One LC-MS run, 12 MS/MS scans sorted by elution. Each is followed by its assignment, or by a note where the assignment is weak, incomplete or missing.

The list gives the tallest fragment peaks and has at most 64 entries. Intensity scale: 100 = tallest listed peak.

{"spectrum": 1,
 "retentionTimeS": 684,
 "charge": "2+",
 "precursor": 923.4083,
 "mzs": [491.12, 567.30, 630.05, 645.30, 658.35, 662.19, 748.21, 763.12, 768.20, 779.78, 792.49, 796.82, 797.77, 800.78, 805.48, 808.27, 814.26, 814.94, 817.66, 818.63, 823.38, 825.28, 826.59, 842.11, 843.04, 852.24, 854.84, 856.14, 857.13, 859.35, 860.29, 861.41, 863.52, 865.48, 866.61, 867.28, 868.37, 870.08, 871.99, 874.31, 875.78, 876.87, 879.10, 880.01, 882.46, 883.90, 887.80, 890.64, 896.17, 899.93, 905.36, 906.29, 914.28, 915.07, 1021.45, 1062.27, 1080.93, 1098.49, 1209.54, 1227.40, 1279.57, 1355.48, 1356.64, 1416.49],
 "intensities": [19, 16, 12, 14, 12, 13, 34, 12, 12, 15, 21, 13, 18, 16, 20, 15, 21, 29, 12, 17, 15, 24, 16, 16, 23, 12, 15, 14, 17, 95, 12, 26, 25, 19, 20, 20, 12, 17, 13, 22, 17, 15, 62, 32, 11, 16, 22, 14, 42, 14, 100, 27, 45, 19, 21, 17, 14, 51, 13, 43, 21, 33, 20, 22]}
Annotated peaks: 491.12 = y5, 748.21 = y7 +EQ, 1021.45 = y10 +SAD, 1279.57 = y12 +EE, 1416.49 = y13 +H, 823.38 = y15++ +TQ, 567.30 = b5, 825.28 = b7 +EE, 1098.49 = b10 +SAD, 1227.40 = b11 +E, 1355.48 = b12 +Q, 879.10 = b16++, 808.27 = b7-NH3, 914.28 = parent-H2O++, 1356.64 = b12 iso1
Top hit: LSTQHEESADEQKGSEA
Match probability: 99%
Could also be: -

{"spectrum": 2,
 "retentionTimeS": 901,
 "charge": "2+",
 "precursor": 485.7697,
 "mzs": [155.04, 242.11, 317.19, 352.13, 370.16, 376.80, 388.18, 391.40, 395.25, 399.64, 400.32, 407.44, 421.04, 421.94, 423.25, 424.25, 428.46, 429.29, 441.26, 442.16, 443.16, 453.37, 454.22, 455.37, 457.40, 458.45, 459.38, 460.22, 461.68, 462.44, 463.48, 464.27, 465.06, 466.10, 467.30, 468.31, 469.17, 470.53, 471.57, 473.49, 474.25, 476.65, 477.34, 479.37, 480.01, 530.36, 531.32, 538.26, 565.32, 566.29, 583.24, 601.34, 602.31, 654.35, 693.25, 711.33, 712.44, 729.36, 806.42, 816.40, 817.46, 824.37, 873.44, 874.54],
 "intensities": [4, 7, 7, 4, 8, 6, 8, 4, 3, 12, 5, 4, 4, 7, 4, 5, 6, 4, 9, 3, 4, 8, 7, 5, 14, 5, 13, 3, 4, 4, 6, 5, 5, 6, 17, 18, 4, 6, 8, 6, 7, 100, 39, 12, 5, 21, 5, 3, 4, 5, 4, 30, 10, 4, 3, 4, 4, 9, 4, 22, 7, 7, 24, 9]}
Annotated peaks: 317.19 = y3 +GLK, 388.18 = y4 +A, 459.38 = y5 +A, 530.36 = y6 +A, 601.34 = y7 +A, 729.36 = y8 +Q, 816.40 = y9 +S, 873.44 = y10 +G, 155.04 = b2 +PG, 242.11 = b3 +S, 370.16 = b4 +Q, 441.26 = b5 +A, 583.24 = b7 +AA, 654.35 = b8 +A, 711.33 = b9 +G, 824.37 = b10 +L, 352.13 = b4-H2O, 423.25 = b5-H2O, 424.25 = b5-NH3, 565.32 = b7-H2O, 566.29 = b7-NH3, 693.25 = b9-H2O, 806.42 = b10-H2O, 476.65 = parent-H2O++, 460.22 = y5 iso1, 531.32 = y6 iso1, 602.31 = y7 iso1, 817.46 = y9 iso1, 874.54 = y10 iso1
Top hit: PGSQAAAAGLK
Match probability: 99%
Could also be: -

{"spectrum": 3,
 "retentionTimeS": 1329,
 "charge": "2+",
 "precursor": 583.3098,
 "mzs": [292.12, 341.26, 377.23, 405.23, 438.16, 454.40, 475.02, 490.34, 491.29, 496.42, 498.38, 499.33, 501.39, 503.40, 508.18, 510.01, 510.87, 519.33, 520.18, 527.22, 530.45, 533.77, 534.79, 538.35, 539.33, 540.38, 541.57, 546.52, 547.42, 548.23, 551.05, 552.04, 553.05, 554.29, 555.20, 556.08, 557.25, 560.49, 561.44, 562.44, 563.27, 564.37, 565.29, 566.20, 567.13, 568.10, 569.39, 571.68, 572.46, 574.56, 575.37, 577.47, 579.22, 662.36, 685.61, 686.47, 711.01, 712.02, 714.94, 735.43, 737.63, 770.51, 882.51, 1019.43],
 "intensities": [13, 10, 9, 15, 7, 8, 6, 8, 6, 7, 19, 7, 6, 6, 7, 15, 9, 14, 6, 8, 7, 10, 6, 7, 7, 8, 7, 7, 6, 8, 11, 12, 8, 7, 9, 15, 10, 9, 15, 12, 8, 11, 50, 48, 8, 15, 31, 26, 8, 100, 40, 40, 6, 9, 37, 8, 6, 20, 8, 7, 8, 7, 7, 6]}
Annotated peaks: 454.40 = y4, 662.36 = y6 +AH, 498.38 = y9++ +YAV, 405.23 = b4, 882.51 = b9, 1019.43 = b10 +H, 377.23 = a4, 574.56 = parent-H2O++
Top hit: AVYAVAHGLHQ
Match probability: 99%
Could also be: -

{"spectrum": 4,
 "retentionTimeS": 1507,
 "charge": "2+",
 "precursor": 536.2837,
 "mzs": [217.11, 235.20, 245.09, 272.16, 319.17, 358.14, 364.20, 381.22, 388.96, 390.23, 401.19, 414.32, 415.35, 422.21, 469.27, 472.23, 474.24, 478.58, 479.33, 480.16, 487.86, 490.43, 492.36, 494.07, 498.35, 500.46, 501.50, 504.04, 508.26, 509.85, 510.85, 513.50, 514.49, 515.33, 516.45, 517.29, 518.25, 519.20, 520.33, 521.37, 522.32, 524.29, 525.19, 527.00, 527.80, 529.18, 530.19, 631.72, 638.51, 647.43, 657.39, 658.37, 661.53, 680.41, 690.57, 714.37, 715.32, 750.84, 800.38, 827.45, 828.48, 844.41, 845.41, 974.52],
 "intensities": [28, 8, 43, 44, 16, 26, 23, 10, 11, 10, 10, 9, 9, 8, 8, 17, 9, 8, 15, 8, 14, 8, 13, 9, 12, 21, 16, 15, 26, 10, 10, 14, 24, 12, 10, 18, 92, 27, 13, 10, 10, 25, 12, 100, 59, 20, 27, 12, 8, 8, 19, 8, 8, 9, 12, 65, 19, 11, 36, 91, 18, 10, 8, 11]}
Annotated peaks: 272.16 = y2 +PR, 401.19 = y3 +E, 529.18 = y4 +Q, 657.39 = y5 +Q, 714.37 = y6 +G, 827.45 = y7 +L, 414.32 = y7++, 974.52 = y8 +F, 487.86 = y8++, 245.09 = b2 +PF, 358.14 = b3 +L, 415.35 = b4 +G, 800.38 = b7 +QQE, 217.11 = a2, 527.00 = parent-H2O++, 658.37 = y5 iso1, 715.32 = y6 iso1, 828.48 = y7 iso1
Top hit: PFLGQQEPR
Match probability: 99%
Could also be: -

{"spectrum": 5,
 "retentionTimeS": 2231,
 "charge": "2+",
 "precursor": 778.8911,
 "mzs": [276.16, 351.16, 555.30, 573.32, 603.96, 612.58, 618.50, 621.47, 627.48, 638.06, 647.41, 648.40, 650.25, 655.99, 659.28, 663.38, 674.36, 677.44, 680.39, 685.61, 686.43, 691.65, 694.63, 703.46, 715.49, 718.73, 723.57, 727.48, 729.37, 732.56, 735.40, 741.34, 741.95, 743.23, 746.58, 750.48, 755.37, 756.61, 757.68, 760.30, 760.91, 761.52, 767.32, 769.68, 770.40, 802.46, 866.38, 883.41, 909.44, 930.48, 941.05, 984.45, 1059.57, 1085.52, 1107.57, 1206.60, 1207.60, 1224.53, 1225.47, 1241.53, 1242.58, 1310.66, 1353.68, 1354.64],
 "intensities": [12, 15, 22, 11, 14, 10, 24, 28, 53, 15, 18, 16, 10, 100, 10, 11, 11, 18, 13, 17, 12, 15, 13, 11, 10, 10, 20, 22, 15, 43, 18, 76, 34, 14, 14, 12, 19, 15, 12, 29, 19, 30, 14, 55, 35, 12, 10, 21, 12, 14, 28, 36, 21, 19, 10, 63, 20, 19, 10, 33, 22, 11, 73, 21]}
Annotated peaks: 351.16 = y3 +FQG, 755.37 = y6 +KEF, 883.41 = y7 +Q, 984.45 = y8 +T, 1085.52 = y9 +T, 627.48 = y11++ +PA, 1310.66 = y12 +G, 655.99 = y12++, 729.37 = y13++ +F, 573.32 = b6, 674.36 = b7 +T, 802.46 = b8 +Q, 930.48 = b9 +K, 1059.57 = b10 +E, 1206.60 = b11 +F, 603.96 = b11++, 1353.68 = b12 +F, 741.34 = b13++ +Q, 866.38 = y7-NH3, 555.30 = b6-H2O, 276.16 = a3, 769.68 = parent-H2O++, 1207.60 = b11 iso1, 1354.64 = b12 iso1
Top hit: VFGPATTQKEFFQG
Match probability: 99%
Could also be: -

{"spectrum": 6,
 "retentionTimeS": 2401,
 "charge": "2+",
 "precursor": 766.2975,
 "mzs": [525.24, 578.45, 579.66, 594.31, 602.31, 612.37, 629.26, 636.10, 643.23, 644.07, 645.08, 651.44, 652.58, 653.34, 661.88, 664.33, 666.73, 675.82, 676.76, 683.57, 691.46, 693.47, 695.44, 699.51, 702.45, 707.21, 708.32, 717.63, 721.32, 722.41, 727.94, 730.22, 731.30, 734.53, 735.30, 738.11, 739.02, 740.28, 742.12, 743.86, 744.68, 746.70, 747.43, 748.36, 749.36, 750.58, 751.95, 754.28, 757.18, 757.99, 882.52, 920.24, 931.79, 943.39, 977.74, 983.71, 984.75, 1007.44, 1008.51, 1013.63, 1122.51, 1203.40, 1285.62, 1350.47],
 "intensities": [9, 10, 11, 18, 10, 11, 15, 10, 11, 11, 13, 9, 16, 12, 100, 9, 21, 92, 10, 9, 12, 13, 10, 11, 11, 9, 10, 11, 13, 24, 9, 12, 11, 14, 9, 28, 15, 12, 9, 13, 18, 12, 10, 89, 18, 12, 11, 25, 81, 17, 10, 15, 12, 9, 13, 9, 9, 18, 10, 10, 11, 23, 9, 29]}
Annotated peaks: 629.26 = y4, 920.24 = y6 +YQ, 1007.44 = y7 +S, 1122.51 = y8 +D, 1285.62 = y9 +Y, 643.23 = y9++, 525.24 = b4, 1203.40 = b9, 1350.47 = b10 +F, 675.82 = b10++, 740.28 = y5-NH3, 1008.51 = y7 iso1
Top hit: MDYDSYQHYFY
Match probability: 99%
Could also be: -

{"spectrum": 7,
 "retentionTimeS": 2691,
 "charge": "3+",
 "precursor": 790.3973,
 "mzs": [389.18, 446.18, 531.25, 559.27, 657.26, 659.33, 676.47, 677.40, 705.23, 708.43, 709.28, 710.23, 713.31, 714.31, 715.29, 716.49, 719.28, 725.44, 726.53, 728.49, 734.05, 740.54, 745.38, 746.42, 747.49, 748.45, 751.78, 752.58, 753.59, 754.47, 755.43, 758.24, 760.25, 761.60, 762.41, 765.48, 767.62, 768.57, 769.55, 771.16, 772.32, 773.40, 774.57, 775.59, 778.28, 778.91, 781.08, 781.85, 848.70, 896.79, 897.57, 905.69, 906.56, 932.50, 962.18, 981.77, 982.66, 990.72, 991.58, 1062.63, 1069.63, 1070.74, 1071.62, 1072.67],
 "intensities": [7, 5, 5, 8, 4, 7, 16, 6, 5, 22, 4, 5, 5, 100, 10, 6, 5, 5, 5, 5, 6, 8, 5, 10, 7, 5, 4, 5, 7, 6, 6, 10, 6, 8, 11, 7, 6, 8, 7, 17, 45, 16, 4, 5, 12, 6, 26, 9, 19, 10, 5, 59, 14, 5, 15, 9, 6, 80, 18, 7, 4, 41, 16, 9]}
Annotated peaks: 713.31 = y6, 676.47 = y12++, 740.54 = y13++ +Q, 848.70 = y15++ +SE, 905.69 = y16++ +N, 962.18 = y17++ +L, 990.72 = y18++ +G, 1070.74 = y19++ +C[+57.0215], 389.18 = b3 +DLC[+57.0215], 446.18 = b4 +G, 760.25 = b7 +LNS, 714.31 = b13++ or y19+++
Top hit: DLC[+57.0215]GLNSEQILLAEVHDSNIK with an M+1 precursor
Match probability: 85%
Could also be: -

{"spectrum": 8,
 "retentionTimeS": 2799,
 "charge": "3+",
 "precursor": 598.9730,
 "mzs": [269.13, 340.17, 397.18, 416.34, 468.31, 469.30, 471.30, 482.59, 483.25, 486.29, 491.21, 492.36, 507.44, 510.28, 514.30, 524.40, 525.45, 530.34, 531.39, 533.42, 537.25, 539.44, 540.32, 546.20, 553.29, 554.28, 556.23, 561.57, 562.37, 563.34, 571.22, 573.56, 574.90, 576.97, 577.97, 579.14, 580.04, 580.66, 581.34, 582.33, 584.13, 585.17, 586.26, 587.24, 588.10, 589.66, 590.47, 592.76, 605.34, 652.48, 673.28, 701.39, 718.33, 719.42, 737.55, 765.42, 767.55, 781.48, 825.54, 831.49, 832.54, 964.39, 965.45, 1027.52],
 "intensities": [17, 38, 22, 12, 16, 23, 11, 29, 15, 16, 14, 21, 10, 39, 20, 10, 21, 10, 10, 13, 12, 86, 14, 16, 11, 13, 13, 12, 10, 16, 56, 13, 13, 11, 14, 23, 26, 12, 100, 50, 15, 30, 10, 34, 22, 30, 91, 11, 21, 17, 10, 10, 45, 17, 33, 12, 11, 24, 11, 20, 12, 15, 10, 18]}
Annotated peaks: 491.21 = y5, 605.34 = y6 +N, 718.33 = y7 +L, 831.49 = y8 +L, 416.34 = y8++, 397.18 = b4, 673.28 = b6 +YI, 964.39 = b8 +YQ, 539.44 = b9++ +L, 781.48 = b14++, 701.39 = y7-NH3, 719.42 = y7 iso1, 832.54 = y8 iso1, 965.45 = b8 iso1
Top hit: DGHSYIYQLLNSGLSK
Match probability: 90%
Could also be: -

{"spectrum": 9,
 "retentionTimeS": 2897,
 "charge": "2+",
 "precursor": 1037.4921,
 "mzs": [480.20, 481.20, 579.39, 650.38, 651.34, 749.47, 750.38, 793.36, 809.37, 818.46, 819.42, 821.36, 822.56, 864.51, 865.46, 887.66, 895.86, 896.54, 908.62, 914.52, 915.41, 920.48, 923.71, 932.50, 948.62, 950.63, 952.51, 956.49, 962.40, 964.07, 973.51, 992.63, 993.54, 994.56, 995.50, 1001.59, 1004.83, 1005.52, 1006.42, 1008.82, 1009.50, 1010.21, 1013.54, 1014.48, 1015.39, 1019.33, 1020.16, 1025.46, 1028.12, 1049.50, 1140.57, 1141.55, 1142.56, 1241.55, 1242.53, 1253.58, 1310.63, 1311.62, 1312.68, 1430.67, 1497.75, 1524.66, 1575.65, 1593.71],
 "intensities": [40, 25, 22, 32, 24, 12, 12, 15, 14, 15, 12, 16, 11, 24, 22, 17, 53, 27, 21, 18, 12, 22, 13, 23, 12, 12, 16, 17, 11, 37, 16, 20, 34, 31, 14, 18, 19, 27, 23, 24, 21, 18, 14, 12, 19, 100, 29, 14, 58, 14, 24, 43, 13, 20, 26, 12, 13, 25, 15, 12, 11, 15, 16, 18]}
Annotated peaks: 1025.46 = y9, 1253.58 = y11 +VE, 1524.66 = y14 +AAE, 923.71 = y17++ +AHL, 821.36 = b8, 920.48 = b9 +V, 1049.50 = b10 +E, 964.07 = b18++, 793.36 = a8, 1028.12 = parent-H2O++
Top hit: DLAHLAAEVEGKC[+57.0215]LQSGFE
Match probability: 90%
Could also be: -

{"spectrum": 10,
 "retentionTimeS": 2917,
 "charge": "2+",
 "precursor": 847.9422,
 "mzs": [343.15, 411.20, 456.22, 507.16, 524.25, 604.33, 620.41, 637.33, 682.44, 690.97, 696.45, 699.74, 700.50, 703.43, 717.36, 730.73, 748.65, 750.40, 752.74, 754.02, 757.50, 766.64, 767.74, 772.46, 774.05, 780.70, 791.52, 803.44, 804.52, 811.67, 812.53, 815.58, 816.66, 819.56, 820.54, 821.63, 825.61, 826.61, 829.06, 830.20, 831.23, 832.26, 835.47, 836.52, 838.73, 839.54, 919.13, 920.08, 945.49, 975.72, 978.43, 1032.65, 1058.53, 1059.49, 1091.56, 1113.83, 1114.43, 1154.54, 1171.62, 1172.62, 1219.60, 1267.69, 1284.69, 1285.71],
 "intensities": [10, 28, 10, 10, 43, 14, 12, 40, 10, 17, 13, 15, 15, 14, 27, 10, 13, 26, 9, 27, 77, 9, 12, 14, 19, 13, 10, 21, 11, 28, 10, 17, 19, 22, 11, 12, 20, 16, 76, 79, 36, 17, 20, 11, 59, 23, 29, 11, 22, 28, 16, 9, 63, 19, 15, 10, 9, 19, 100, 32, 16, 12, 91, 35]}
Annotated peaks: 411.20 = y3 +NDY, 524.25 = y4 +L, 637.33 = y5 +L, 750.40 = y6 +L, 978.43 = y8 +NN, 1091.56 = y9 +L, 1219.60 = y10 +K, 703.43 = y11++ +W, 754.02 = y12++ +T, 604.33 = b5, 717.36 = b6 +L, 945.49 = b8 +NN, 1058.53 = b9 +L, 1171.62 = b10 +L, 1284.69 = b11 +L, 757.50 = b13++ +ND, 507.16 = y4-NH3, 1154.54 = b10-NH3, 1267.69 = b11-NH3, 803.44 = a7, 838.73 = parent-H2O++, 1059.49 = b9 iso1, 1172.62 = b10 iso1, 1285.71 = b11 iso1
Top hit: STTWKLNNLLLNDY
Match probability: 99%
Could also be: -

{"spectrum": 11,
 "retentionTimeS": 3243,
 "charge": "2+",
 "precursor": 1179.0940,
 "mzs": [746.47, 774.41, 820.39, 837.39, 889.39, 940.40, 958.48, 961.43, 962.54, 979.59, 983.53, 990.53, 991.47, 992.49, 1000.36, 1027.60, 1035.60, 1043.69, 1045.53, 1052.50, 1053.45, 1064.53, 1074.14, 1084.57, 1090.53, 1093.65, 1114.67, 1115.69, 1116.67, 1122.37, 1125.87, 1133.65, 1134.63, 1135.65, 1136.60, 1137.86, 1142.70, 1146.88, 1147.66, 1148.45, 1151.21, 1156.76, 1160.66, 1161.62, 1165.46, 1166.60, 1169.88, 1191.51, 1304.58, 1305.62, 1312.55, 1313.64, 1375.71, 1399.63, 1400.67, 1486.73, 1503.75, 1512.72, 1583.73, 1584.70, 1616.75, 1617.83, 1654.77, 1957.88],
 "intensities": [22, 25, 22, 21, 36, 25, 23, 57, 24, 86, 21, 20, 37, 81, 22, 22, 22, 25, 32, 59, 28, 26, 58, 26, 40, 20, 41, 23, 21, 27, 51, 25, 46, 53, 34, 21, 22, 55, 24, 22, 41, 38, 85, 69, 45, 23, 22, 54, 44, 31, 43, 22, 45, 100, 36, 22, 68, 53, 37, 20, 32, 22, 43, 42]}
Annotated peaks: 746.47 = y6, 961.43 = y8 +SQ, 1090.53 = y9 +E, 1191.51 = y10 +T, 1304.58 = y11 +L, 1375.71 = y12 +A, 1503.75 = y13 +Q, 1616.75 = y14 +I, 1957.88 = y17 +PLM, 979.59 = y17++, 1064.53 = y19++ +GL, 1052.50 = b10, 1165.46 = b11 +L, 1486.73 = y13-NH3, 1035.60 = b10-NH3, 1169.88 = parent-H2O++, 962.54 = y8 iso1, 1053.45 = b10 iso1, 1166.60 = b11 iso1, 1305.62 = y11 iso1, 1617.83 = y14 iso1
Top hit: NNGLPLMIQALTESQNEELNK with an M+1 precursor
Match probability: 45%
Could also be: NN[+0.9840]GLPLMIQALTESQNEELNK - 40%

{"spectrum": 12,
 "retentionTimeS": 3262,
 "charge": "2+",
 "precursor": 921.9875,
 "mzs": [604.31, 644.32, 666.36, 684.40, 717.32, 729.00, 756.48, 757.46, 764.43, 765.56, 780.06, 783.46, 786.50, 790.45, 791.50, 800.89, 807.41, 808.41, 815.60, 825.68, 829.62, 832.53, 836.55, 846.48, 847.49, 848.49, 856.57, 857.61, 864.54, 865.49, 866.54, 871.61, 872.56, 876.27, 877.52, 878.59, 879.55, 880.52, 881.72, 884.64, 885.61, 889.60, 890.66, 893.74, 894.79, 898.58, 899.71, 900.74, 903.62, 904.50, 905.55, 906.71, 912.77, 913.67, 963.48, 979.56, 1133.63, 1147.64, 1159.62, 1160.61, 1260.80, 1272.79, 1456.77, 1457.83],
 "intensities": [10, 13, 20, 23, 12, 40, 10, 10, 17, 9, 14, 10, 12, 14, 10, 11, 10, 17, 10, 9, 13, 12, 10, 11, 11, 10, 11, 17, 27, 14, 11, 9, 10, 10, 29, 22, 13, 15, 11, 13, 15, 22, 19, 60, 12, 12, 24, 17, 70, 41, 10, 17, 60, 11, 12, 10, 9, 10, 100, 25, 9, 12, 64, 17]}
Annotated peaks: 604.31 = y5, 717.32 = y6 +I, 864.54 = y7 +F, 963.48 = y8 +V, 1159.62 = y10 +PV, 1272.79 = y11 +L, 1456.77 = y13 +PS, 729.00 = y13++, 872.56 = y16++ +SEA, 684.40 = b7, 880.52 = b9 +PV, 979.56 = b10 +V, 846.48 = y7-H2O, 666.36 = b7-H2O, 764.43 = y14++ or b8-NH3, 912.77 = parent-H2O++, 865.49 = y7 iso1, 1160.61 = y10 iso1, 1457.83 = y13 iso1
Top hit: VSEAPSLPVVFIDGHYL
Match probability: 99%
Could also be: -

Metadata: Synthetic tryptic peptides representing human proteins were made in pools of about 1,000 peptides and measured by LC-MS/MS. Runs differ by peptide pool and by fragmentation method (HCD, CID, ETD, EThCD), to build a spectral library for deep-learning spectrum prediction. Sample conditions: run type: standard; material: synthetic tryptic peptide pool. Instrument and fragmentation method: Orbitrap Fusion ETD, CID. Fragment masses are of low resolution, good to about 0.5 m/z. The peptides are synthetic standards.